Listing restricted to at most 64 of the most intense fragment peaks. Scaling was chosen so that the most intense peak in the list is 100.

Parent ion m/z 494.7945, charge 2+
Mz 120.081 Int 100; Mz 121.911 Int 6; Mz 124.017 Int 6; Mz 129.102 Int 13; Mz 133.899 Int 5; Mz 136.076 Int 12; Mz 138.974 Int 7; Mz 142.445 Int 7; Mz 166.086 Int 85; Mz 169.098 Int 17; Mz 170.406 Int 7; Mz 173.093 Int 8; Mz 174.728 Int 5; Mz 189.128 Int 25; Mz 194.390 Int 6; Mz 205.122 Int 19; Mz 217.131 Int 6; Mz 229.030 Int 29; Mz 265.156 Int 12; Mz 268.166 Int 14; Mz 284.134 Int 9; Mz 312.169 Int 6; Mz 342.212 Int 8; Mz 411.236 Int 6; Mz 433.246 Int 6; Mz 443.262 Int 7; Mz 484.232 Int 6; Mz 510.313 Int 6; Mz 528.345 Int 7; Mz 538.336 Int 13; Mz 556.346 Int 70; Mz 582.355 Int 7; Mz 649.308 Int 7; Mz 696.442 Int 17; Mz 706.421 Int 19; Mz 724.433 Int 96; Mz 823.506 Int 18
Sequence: KNVTLPAVF 99%
Calculated mass: 987.5753 Da
Protein match: Large ribosomal subunit protein uL4 (RPL4, P36578)
Location: 20-28
Taxon: Homo sapiens
Peak assignments:
120.081	imm. F
724.433	b(7)
166.086	y(1)
556.346	b(5)
706.421	b(7)-H2O
823.506	b(8)
169.098	int PA
696.442	a(7)
268.166	int PAV
538.336	b(5)-H2O
265.156	y(2)
342.212	b(3)
443.262	b(4)
433.246	y(4)

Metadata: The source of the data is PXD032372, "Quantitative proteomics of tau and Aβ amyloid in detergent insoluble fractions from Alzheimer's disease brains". This one is from Homo sapiens. Sample details: material: frontal cortex; clinical group: Alzheimer's disease. Digestion was done with Lys-N. The mass spectrometer used was Orbitrap Eclipse, with HCD as the fragmentation method.